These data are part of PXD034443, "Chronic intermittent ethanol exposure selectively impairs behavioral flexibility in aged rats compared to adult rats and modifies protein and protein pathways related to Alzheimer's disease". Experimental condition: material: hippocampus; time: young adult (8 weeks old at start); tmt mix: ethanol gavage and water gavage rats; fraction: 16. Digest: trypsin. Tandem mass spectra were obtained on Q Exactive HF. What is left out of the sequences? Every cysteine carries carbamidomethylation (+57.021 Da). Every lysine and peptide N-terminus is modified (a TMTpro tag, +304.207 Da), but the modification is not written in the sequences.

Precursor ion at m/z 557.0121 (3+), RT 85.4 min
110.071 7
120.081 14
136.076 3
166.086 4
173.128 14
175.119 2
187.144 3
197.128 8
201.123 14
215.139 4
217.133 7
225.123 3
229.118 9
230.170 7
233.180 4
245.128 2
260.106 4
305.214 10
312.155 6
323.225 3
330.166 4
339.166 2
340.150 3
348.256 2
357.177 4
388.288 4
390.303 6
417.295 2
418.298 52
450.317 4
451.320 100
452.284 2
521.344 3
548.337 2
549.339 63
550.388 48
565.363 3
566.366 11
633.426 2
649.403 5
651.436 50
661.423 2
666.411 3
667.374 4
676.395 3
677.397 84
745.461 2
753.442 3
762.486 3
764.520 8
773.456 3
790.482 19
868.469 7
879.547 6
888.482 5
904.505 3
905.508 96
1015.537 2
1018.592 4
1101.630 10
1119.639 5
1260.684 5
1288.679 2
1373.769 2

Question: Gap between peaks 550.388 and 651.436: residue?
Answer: The observed gap, 101.048, agrees with the residue mass of threonine (T), 101.048.

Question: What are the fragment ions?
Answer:
- y1, 451.320
- b5, 905.508
- b3, 677.397
- b2, 549.339
- b1, 418.298
- y3, 651.436
- y2, 550.388
- b4, 790.482
- int. TV-CO, 173.128
- int. TV, 201.123
- cleaved tag, 305.214
- b7-H2O, 1101.630
- int. LD, 229.118
- y4, 764.520
- int. IT-H2O, 197.128
- int. DIT-H2O, 312.155
- y5, 879.547
- a1, 390.303
- a3, 649.403
- b5-NH3, 888.482
- b7, 1119.639
- int. IT, 215.139
- int. QLD, 357.177
- b6, 1018.592
- int. MQ, 260.106
- int. DIT, 330.166
- a4, 762.486
- a2, 521.344
- b4-NH3, 773.456
- int. IT-CO, 187.144
- y3-H2O, 633.426

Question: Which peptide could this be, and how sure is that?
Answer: LMQLDITVK, 99%